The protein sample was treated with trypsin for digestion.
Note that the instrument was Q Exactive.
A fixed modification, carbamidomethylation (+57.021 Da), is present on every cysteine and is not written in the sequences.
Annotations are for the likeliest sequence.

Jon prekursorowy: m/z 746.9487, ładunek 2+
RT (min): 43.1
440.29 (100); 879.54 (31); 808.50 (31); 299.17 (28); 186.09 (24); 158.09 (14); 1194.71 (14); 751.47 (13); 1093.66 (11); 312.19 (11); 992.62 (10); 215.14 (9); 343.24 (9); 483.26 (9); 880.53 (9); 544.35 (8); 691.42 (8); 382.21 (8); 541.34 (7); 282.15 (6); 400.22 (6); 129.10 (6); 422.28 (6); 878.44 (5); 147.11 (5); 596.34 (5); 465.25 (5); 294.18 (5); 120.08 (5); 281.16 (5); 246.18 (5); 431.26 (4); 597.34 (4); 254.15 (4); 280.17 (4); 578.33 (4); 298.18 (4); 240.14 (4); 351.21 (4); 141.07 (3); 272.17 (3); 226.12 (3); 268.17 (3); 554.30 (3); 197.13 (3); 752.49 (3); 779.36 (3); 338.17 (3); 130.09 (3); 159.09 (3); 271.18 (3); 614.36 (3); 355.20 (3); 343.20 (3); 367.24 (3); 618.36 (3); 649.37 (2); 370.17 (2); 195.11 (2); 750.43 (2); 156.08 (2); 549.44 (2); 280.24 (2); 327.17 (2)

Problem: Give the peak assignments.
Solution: 440.29 is y4, 879.54 is y9, 808.50 is y8, 299.17 is b3, 186.09 is b2, 158.09 is a2, 1194.71 is y12, 751.47 is y7, 1093.66 is y11, 312.19 is int(PLT), 992.62 is y10, 215.14 is int(LT), 343.24 is y3, 483.26 is b5-H2O, 382.21 is b4-H2O, 541.34 is y5, 282.15 is b3-NH3, 400.22 is b4, 129.10 is y1-H2O, 422.28 is y4-H2O, 147.11 is y1, 596.34 is b6-H2O, 294.18 is int(PPV), 281.16 is b3-H2O, 246.18 is y2, 431.26 is y9-H2O^2, 226.12 is int(AGP), 268.17 is int(GPL), 197.13 is int(PV), 130.09 is y1-NH3, 271.18 is a3, 614.36 is b6, 343.20 is int(TLAG), 367.24 is y7-H2O^2, 195.11 is int(PP)

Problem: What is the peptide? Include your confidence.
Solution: NALTTLAGPLTPPVK
Confidence: 0.99

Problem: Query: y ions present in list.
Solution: y1, y2, y3, y4, y5, y7, y8, y9, y10, y11 and y12.

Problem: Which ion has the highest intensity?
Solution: m/z 440.29 is due to y4, that is, the last 4 residues (PPVK), charge 1+.

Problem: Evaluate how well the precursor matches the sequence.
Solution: Theoretical m/z = 746.9403, thus error = +11.2 ppm.

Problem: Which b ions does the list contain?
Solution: b2, b3, b4 and b6.